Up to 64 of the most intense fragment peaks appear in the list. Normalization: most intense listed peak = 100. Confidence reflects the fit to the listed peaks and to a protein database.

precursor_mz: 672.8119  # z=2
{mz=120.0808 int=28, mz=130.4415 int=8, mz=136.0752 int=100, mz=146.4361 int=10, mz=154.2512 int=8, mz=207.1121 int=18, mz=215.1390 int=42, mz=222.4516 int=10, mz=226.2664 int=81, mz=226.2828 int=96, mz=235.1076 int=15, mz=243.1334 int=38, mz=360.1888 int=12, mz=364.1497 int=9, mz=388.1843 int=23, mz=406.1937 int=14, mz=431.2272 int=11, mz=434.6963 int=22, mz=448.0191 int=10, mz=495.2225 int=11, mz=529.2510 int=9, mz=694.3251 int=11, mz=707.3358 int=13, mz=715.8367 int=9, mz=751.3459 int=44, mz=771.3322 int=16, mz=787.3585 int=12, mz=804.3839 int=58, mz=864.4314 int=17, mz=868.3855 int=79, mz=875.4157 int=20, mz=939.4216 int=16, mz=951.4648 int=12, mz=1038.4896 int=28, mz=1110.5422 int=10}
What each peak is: imm. F at 120.0808, imm. Y at 136.0752, internal-YA-CO at 207.1121, a2 at 215.1390, internal-YA at 235.1076, b2 at 243.1334, internal-FES at 364.1497, b3-H2O at 388.1843, b3 at 406.1937, y4-CH4SO at 431.2272, y7++ at 434.6963, y4 at 495.2225, y6-CH4SO at 707.3358, y6 at 771.3322, y7-CH4SO at 804.3839, y7 at 868.3855, y8 at 939.4216, y9-CH4SO at 1038.4896
Peptide matches:
1. ELYAPFESNM(+15.99)K, 99%
PTMs: oxidation on M10
Protein: Uncharacterized protein (CHLRE_06g258700v5, A0A2K3DMK8)
Protein's organism: Chlamydomonas reinhardtii

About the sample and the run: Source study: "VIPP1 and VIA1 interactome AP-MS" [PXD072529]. Organisms in this study: Synechocystis sp. PCC 6803 and Chlamydomonas reinhardtii. The sample: extract: co-immunoprecipitation eluate, in-gel trypsin digest. For digestion, trypsin was used. Fragmentation method: HCD.